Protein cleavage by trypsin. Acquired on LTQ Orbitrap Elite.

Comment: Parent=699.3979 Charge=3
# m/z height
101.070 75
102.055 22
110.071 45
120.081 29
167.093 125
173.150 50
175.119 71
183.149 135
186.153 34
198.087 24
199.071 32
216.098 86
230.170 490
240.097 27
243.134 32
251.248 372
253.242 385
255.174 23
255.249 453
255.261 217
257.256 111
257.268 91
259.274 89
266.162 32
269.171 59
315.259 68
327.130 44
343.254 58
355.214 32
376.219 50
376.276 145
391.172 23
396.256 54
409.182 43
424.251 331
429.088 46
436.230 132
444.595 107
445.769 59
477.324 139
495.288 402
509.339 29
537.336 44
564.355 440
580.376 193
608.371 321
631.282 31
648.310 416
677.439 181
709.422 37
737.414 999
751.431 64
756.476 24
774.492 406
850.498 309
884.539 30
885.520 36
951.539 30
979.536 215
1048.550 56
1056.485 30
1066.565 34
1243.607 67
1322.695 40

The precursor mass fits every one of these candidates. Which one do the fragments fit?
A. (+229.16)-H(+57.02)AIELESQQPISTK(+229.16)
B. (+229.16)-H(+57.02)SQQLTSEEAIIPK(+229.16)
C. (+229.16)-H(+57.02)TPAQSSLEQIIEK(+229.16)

The answer is (+229.16)-H(+57.02)AIELESQQPISTK(+229.16), option A.

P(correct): 90%
Annotated peaks: 101.070 is imm. Q | 102.055 is imm. E | 110.071 is imm. H | 198.087 is internal SQ-H2O | 216.098 is internal SQ | 230.170 is intact tag | 243.134 is internal IE | 376.276 is y1 | 396.256 is a1 | 424.251 is b1 | 477.324 is y2 | 495.288 is b2 | 564.355 is y3 | 580.376 is a3 | 608.371 is b3 | 677.439 is y4 | 709.422 is a4 | 737.414 is b4 | 756.476 is y5-H2O | 774.492 is y5 | 850.498 is b5 | 884.539 is y6-H2O | 885.520 is y6-NH3 | 979.536 is b6 | 1066.565 is b7 | 1322.695 is b9